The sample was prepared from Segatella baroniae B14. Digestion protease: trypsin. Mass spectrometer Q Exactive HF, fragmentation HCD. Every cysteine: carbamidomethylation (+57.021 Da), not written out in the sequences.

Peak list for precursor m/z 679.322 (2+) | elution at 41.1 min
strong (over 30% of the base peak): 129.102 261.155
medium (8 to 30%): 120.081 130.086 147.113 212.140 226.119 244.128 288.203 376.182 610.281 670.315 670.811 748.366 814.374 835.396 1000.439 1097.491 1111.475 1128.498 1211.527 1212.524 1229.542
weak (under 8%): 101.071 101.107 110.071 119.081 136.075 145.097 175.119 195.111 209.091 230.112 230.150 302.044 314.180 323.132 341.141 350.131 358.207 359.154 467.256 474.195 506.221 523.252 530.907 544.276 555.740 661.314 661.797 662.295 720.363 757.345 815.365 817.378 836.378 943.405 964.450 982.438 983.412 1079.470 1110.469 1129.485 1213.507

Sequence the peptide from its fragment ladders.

For the precursor at m/z 679.322 in charge state 2+, the neutral mass is 1356.629 Da.

y series | from C-terminus | start H2O + H+ (19.018):
y1 147.113: +128.095 = K
y2 261.155: +114.042 = N
y3 376.182: +115.027 = D
y4 523.252: +147.070 = F
y5 610.281: +87.029 = S
y6 757.345: +147.064 = F
y7 814.374: +57.029 = G
y 1000.439: +186.065 = maybe W, or A + D, or E + G; order not shown
y 1128.498: +128.059 = Q
y 1229.542: +101.044 = T
Final y -> MH+: 128.09 = K

b ions, from the N-terminus, starting at a proton (1.007):
b2 230.150: +229.143 = maybe K + T; order not shown
b3 358.207: +128.057 = Q
b 544.276: +186.069 = maybe W, or A + D, or E + G; order not shown
b 748.366: +204.090 = maybe F + G; order not shown
b 835.396: +87.030 = S
b 1097.491: +262.095 = maybe D + F, or M + M; order not shown
b 1211.527: +114.036 = N
(MH+ - H2O) less the final b ion: 128.10 = K

Together the steps give KTQ<186.069>GFSFDNK, with each open stretch written as its mass.

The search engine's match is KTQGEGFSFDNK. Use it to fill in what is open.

GE weighs 186.064, for the gap of 186.069.
Its calculated mass is 1356.631 Da, and the precursor gives 1356.629.

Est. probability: 0.99
Assigned peaks:
imm. Q	101.071
a1	101.107
imm. F	120.081
y1-H2O	129.102
y1-NH3	130.086
y1	147.113
b2-H2O	212.140
internal TQ	230.112
b2	230.150
y2-NH3	244.128
y2	261.155
b3	358.207
y3-NH3	359.154
y3	376.182
y4-NH3	506.221
y4	523.252
b5	544.276
y10-H2O(2+)	555.740
y5	610.281
parent-H2O(2+)	670.315
parent-NH3(2+)	670.811
a7	720.363
b7	748.366
y6	757.345
y7	814.374
b8-H2O	817.378
b8	835.396
b9-H2O	964.450
y9-NH3	983.412
y9	1000.439
b10-H2O	1079.470
b10	1097.491
y10-NH3	1111.475
y10	1128.498
b11	1211.527
y11-NH3	1212.524
y11	1229.542